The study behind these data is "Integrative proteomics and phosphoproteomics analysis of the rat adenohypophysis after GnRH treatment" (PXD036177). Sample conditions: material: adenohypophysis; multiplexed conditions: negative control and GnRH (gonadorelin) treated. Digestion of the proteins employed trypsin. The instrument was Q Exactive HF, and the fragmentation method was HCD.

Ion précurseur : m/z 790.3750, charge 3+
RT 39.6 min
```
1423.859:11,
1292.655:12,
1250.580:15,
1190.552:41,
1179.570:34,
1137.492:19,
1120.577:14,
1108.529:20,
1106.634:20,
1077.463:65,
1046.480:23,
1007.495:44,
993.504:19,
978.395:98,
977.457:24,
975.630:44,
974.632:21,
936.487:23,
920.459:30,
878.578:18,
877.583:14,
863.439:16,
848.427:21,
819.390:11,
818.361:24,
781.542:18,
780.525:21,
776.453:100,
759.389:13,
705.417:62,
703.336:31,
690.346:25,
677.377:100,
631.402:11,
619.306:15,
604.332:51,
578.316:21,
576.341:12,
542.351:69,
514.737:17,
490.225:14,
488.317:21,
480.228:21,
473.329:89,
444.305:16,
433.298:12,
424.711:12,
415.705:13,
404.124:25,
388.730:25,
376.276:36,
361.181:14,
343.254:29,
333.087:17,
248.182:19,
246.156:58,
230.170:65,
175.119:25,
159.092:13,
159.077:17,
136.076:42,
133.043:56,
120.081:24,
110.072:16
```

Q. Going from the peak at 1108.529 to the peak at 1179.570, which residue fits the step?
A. The gap equals 71.041 and corresponds to alanine (A), which has a residue mass of 71.037.

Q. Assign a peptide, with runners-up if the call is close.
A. [TMT6plex]-ALQYAC[Carbamidomethyl]GN[Deamidated]ALVC[Carbamidomethyl]DNVEDAR
Confidence: 0.98

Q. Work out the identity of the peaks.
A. 776.453 [b5] | 978.395 [y8] | 542.351 [b3] | 230.170 [intact tag] | 1077.463 [y9] | 705.417 [b4] | 246.156 [y2] | 133.043 [Imm-C(cam)] | 136.076 [Imm-Y] | 1190.552 [y10] | 1179.570 [b9] | 703.336 [y6] | 175.119 [y1] | 404.124 [internal AC[Carbamidomethyl]GN[Deamidated]] | 818.361 [y7] | 936.487 [b6] | 1108.529 [b8] | 993.504 [b7] | 333.087 [internal C[Carbamidomethyl]GN[Deamidated]] | 361.181 [y3] | 490.225 [y4] | 1292.655 [b10]

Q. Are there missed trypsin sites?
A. None were missed.

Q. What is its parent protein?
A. Structural maintenance of chromosomes protein 1A (Smc1a, Q9Z1M9), residues 608 to 626 (not unique: other genes encoding it, 1).